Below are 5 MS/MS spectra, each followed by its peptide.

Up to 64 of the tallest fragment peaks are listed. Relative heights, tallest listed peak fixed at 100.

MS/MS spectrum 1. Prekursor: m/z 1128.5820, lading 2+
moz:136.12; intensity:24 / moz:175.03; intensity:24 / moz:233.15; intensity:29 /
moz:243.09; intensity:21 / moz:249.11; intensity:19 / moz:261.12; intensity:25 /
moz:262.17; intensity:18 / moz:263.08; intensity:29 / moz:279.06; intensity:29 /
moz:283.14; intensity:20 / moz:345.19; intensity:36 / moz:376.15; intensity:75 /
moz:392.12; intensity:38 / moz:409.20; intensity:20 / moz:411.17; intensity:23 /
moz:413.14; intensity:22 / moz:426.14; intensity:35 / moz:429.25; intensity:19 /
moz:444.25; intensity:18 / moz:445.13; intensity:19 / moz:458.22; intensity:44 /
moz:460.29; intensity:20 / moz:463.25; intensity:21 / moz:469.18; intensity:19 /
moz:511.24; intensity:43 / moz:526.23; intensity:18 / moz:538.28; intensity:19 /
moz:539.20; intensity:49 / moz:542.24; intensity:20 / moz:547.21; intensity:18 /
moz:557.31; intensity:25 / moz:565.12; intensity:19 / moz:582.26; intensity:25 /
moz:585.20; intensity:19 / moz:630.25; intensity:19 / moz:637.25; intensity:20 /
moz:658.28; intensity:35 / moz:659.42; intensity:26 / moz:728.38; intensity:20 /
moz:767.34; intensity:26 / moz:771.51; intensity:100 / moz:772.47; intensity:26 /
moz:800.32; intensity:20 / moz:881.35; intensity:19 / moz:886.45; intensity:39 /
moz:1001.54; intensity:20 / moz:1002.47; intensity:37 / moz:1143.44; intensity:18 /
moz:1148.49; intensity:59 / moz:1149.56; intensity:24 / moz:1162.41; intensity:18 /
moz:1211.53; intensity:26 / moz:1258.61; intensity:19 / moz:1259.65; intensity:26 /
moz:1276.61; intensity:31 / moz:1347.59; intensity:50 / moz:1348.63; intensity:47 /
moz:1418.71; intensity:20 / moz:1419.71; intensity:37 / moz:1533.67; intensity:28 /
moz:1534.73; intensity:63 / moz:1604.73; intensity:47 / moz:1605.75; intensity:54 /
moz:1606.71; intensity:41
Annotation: 175.03 [y1 +R]; 345.19 [y3 +AV]; 458.22 [y4 +L]; 557.31 [y5 +V]; 658.28 [y6 +T]; 771.51 [y7 +I]; 886.45 [y8 +D]; 1001.54 [y9 +D]; 1148.49 [y10 +F]; 1276.61 [y11 +Q]; 1347.59 [y12 +A]; 1418.71 [y13 +A]; 1533.67 [y14 +D]; 767.34 [y14 2+]; 1604.73 [y15 +A]; 261.12 [b2 +LF]; 376.15 [b3 +D]; 539.20 [b4 +Y]; 1258.61 [y11-H2O]; 1259.65 [y11-NH3]; 243.09 [b2-H2O]; 233.15 [a2]; 881.35 [a8]; 136.12 [Imm-Y]; 772.47 [y7 iso1]; 1149.56 [y10 iso1]; 1348.63 [y12 iso1]; 1605.75 [y15 iso1]
Proposed sequence: LFDYIADAAQFDDITVLAVR (0.99)
Formula: C104H158N24O32
Mass error: +0.9 ppm
From protein: Serine phosphatase (Tery_5014, Q10UZ8)
Location: 438-457

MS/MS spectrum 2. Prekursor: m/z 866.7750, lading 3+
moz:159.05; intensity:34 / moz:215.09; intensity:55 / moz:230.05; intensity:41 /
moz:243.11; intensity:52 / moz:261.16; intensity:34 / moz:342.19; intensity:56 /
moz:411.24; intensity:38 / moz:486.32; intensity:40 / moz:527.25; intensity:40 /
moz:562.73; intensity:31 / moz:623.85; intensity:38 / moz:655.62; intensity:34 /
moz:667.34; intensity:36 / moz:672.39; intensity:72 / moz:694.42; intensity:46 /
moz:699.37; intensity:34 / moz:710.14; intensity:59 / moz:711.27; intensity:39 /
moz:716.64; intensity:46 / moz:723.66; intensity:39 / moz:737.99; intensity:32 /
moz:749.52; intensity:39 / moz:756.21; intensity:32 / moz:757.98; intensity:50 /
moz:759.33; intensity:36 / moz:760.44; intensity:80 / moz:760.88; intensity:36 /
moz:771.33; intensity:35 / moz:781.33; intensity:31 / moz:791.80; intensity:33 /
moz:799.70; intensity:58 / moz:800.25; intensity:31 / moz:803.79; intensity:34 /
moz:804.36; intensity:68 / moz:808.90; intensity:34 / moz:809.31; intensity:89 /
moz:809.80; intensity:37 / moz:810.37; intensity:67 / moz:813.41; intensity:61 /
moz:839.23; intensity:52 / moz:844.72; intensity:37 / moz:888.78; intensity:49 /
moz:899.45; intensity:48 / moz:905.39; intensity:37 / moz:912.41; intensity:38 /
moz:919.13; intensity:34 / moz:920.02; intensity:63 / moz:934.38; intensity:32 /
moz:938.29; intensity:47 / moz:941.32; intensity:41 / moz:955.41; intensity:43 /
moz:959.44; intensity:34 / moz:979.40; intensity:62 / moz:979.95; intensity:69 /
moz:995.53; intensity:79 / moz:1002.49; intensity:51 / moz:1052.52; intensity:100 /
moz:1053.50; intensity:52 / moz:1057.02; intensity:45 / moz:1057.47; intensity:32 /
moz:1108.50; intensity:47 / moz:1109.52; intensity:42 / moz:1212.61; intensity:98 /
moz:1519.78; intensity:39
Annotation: 486.32 [y4]; 672.39 [y6 +GE]; 809.31 [y7 +H]; 995.53 [y8 +W]; 1108.50 [y9 +L]; 1519.78 [y13]; 760.44 [y13 2+]; 804.36 [y14 2+ +S]; 243.11 [b2 +LE]; 1057.02 [b18 2+]; 1212.61 [b21 2+ +IPT]; 215.09 [a2]; 159.05 [Imm-W]
Proposed sequence: LELFM[Oxidation]DNLSPSNLLWHGEIPTR (0.90)
Formula: C117H180N30O35S
Mass error: +3.2 ppm
From protein: Xaa-Pro aminopeptidase (Tery_3411, Q10Z13)
Location: 74-95

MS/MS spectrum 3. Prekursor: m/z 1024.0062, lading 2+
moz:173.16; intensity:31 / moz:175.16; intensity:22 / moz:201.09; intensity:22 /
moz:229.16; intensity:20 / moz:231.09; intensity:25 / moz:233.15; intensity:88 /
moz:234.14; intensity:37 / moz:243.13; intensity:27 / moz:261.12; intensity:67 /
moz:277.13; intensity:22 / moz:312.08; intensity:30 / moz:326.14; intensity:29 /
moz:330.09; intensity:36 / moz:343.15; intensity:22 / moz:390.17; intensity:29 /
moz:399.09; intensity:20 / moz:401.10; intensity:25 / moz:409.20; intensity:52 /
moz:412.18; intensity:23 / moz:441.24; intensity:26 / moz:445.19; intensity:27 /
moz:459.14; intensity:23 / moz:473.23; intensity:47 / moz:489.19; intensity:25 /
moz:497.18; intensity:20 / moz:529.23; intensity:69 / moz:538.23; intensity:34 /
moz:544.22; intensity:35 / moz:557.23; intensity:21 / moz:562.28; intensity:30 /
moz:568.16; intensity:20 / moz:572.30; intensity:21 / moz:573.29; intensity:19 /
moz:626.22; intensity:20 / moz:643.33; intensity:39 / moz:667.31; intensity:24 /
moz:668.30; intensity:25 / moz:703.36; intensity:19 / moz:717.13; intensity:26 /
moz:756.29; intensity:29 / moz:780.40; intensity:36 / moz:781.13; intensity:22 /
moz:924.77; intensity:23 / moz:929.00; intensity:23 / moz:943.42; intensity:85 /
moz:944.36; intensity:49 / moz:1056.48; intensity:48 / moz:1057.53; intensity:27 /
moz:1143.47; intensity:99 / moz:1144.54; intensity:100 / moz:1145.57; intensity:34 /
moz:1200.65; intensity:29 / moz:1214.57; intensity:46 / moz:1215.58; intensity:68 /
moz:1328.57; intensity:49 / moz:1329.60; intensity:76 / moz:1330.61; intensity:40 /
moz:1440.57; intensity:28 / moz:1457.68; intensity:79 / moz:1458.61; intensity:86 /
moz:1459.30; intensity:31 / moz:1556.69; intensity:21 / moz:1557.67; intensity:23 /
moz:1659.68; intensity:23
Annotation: 175.16 [y1 +R]; 409.20 [y3 +YA]; 538.23 [y4 +E]; 667.31 [y5 +E]; 780.40 [y6 +L]; 943.42 [y7 +Y]; 1056.48 [y8 +I]; 529.23 [y8 2+]; 1143.47 [y9 +S]; 1214.57 [y10 +A]; 1328.57 [y11 +N]; 1457.68 [y12 +E]; 1556.69 [y13 +V]; 261.12 [b2 +FL]; 390.17 [b3 +E]; 229.16 [y2-NH3]; 1440.57 [y12-NH3]; 243.13 [b2-H2O]; 473.23 [b4-H2O]; 572.30 [b5-H2O]; 233.15 [a2]; 562.28 [a5]; 944.36 [y7 iso1]; 1057.53 [y8 iso1]; 1458.61 [y12 iso1]; 1557.67 [y13 iso1]
Proposed sequence: FLETVENASIYLEEYAR (0.99)
Formula: C93H139N21O31
Mass error: +1.6 ppm
From protein: Ferritin and Dps (Tery_2787, Q110V6)
Location: 110-126

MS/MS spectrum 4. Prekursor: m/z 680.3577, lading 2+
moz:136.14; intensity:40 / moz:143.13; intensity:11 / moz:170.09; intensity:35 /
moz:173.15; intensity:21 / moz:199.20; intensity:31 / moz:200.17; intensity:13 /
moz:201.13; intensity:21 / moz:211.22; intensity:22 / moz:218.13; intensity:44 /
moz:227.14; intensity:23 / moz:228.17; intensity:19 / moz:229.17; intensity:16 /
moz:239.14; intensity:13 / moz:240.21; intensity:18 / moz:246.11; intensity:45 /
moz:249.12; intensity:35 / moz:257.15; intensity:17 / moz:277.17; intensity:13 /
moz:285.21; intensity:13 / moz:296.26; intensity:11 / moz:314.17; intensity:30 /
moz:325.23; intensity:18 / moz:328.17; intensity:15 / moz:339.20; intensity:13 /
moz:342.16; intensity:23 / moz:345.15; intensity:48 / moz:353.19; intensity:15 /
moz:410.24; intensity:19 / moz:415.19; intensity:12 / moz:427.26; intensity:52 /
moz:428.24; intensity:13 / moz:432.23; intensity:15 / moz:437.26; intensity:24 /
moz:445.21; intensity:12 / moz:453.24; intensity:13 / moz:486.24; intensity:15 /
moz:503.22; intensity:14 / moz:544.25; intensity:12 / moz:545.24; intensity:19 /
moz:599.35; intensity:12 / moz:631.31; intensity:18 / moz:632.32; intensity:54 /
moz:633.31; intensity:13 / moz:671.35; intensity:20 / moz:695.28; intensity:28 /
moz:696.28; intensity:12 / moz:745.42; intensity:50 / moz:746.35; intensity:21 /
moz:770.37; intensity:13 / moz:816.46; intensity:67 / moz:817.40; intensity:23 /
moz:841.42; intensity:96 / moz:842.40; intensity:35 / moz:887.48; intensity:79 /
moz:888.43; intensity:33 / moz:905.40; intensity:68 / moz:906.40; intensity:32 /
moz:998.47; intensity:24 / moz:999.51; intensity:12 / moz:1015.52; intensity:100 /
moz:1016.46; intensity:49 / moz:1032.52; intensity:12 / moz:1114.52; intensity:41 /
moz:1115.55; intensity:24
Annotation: 432.23 [y3 +RQE]; 545.24 [y4 +L]; 632.32 [y5 +S]; 745.42 [y6 +I]; 816.46 [y7 +A]; 887.48 [y8 +A]; 1015.52 [y9 +Q]; 1114.52 [y10 +V]; 246.11 [b2 +NM]; 345.15 [b3 +V]; 544.25 [b5 +QA]; 415.19 [y3-NH3]; 998.47 [y9-NH3]; 328.17 [b3-NH3]; 218.13 [a2]; 445.21 [a4]; 671.35 [p-H2O 2+]; 633.31 [y5 iso1]; 746.35 [y6 iso1]; 817.40 [y7 iso1]; 888.43 [y8 iso1]; 999.51 [y9-NH3 iso1]; 1016.46 [y9 iso1]; 1115.55 [y10 iso1]
Proposed sequence: NMVQAAISLRQE (0.99)
Formula: C56H98N18O19S
Mass error: +2.4 ppm
From protein: 5-methyltetrahydropteroyltriglutamate--homocysteine methyltransferase (metE, Q117R7)
Location: 733-744

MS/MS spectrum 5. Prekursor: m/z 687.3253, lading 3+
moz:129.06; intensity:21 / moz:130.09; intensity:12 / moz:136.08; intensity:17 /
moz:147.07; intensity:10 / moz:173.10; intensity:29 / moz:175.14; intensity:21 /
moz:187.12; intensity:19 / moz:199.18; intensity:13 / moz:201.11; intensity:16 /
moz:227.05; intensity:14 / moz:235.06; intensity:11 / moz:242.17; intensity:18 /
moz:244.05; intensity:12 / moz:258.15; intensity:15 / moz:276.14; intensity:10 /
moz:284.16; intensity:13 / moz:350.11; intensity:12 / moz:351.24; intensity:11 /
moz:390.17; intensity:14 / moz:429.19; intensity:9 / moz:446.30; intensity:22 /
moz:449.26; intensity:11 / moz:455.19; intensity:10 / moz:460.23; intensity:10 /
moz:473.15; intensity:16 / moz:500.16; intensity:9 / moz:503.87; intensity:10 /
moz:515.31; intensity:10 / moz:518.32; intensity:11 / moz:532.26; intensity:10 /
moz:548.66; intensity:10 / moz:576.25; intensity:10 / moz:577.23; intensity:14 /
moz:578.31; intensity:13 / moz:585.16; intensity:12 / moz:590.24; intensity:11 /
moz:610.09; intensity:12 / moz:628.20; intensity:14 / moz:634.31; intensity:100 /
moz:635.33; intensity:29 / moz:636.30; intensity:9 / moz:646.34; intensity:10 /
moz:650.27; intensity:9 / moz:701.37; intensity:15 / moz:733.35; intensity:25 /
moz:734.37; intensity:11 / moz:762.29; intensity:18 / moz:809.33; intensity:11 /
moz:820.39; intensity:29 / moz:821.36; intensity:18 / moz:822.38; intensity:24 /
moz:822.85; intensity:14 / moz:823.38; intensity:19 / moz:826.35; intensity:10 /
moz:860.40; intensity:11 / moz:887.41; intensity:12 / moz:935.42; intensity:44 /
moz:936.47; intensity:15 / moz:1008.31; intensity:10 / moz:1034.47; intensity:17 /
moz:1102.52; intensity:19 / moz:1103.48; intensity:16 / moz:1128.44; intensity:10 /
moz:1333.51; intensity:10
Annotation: 175.14 [y1 +R]; 446.30 [y4 +GTL]; 577.23 [y5 +M]; 634.31 [y6 +G]; 733.35 [y7 +V]; 820.39 [y8 +S]; 935.42 [y9 +D]; 1034.47 [y10 +V]; 650.27 [y12 2+ +YT]; 187.12 [b2 +VS]; 449.26 [b4 +FD]; 762.29 [b7 +SPE]; 429.19 [y4-NH3]; 136.08 [Imm-Y]; 635.33 [y6 iso1]; 734.37 [y7 iso1]; 821.36 [y8 iso1]; 936.47 [y9 iso1]
Proposed sequence: VSFDSPEYTVDSVGMGTLR (0.99)
Formula: C89H138N22O32S
Mass error: -1.3 ppm
From protein: GDP-mannose 4,6-dehydratase (gmd, Q118X8)
Location: 96-114

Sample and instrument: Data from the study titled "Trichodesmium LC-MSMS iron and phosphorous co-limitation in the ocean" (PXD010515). Organism: Trichodesmium erythraeum IMS101. Sample details: strain: IMS101. The proteins were cleaved with trypsin. Tandem mass spectra were obtained on Orbitrap Fusion. The fragment scans are low resolution (about ±0.5 m/z).